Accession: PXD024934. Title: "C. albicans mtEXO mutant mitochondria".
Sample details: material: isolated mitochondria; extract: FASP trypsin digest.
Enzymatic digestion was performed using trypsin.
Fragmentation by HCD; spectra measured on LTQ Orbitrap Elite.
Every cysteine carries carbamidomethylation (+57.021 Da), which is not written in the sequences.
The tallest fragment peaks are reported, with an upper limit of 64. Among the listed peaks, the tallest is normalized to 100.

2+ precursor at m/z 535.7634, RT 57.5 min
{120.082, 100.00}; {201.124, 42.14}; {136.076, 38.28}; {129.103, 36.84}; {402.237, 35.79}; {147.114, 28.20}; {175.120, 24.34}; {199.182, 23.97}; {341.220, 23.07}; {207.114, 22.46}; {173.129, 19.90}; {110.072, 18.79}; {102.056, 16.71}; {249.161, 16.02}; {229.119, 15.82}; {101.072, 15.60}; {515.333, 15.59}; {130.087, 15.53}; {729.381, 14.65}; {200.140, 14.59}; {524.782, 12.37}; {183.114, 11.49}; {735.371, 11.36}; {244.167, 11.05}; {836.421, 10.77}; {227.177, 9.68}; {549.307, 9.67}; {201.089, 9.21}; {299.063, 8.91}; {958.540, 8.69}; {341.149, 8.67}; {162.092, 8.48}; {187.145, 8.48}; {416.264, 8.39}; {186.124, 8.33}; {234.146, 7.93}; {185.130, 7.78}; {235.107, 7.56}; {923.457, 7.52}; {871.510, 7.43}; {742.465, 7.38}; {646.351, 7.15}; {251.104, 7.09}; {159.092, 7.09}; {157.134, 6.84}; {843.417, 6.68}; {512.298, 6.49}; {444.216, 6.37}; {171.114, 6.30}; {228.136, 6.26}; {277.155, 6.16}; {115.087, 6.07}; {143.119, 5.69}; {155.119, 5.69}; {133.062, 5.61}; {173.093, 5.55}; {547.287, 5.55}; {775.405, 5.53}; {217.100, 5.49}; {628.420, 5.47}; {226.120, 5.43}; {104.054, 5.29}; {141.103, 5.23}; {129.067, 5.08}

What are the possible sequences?
#1 FSTGEFPGTK	secure, 99%

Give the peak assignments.
102.056 [E immonium], 120.082 [F immonium], 129.103 [y1-18], 130.087 [y1-17], 147.114 [y1], 207.114 [a2], 217.100 [b2-18], 235.107 [b2], 402.237 [y4], 549.307 [y5], 735.371 [y7], 836.421 [y8], 923.457 [y9]
Probably co-isolated: LSENIVIQR [z=2] - 175.120 [y1], 201.124 [b2], 416.264 [y3], 515.333 [y4], 628.420 [y5], 742.465 [y6], 871.510 [y7], 958.540 [y8]